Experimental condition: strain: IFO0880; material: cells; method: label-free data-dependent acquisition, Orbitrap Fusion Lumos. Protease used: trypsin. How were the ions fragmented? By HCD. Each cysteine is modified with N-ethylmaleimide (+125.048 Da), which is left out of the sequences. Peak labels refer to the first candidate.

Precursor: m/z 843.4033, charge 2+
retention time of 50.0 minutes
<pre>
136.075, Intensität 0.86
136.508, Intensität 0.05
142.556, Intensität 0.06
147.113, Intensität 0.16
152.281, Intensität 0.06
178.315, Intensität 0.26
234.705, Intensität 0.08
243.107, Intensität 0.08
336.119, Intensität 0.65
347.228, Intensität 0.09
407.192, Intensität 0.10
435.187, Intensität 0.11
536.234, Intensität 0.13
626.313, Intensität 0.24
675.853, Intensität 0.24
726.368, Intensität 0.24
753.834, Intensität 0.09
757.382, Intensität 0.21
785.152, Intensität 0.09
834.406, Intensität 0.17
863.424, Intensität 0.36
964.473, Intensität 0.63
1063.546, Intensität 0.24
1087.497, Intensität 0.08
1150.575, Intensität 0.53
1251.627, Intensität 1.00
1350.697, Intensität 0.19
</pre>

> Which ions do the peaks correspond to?
y1 +K (147.113), y3 +SI (347.228), y6 +YSE (726.368), y7 +H (863.424), y8 +T (964.473), y9 +V (1063.546), y10 +S (1150.575), y11 +T (1251.627), y11++ (626.313), y12 +V (1350.697), y12++ (675.853), y13++ +Y (757.382), b3 +GDY (336.119), b4 +V (435.187), b5 +T (536.234), a4 (407.192), precursor-H2O++ (834.406), imm Y (136.075)

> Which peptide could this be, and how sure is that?
GDYVTSVTHYSESIK
Assignment confidence: very high

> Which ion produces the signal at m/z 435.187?
The annotation at m/z 435.187 is b4, which stands for the first 4 residues (GDYV), charge 1+.

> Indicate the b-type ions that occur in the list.
b3, b4 and b5.

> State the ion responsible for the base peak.
That's y11 at m/z 1251.627, in other words the last 11 residues (TSVTHYSESIK), charge 1+.